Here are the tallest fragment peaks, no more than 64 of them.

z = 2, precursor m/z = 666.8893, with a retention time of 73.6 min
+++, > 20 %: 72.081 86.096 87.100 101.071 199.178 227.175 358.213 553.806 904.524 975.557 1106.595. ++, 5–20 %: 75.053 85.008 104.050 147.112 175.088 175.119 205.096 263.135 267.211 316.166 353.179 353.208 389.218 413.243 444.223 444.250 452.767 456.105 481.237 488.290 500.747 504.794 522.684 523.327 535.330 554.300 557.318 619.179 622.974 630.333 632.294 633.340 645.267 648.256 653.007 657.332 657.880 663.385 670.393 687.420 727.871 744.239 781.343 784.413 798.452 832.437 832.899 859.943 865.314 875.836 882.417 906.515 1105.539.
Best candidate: LIMAQIQFLQK
Confidence: very high
Other candidates: none found
Molecular formula: C62H105N15O15S | Bonds covered: 7 of 10 | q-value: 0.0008 | Protein match: Uncharacterized protein (L484_002458, W9S4C0) | Protein positions: 160-170 | Precursor neutral mass: 1331.764 Da | Order not fixed by the main ion series: F8-Q10
Ions assigned:
- 86.096: Imm-L/I
- 101.071: Imm-Q
- 147.112: y1
- 199.178: a2
- 227.175: b2
- 316.166: internal IMA
- 358.213: b3
- 389.218: internal IQF
- 444.223: internal IMAQ
- 444.250: y7-NH3++
- 452.767: y7++
- 488.290: y8++
- 535.330: y4
- 553.806: y9++
- 557.318: b5
- 657.880: prec-H2O++
- 663.385: y5
- 670.393: b6
- 798.452: b7
- 904.524: y7
- 975.557: y8
- 1106.595: y9

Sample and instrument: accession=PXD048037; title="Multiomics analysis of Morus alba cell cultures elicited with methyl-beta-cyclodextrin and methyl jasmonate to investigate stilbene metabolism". The sample derives from Morus alba. Experimental condition: material: suspension culture cells; extract: total protein, phenol extraction, tryptic digest. Protease used: trypsin. Instrument: 6550 iFunnel Q-TOF LC/MS (fragmentation by CID).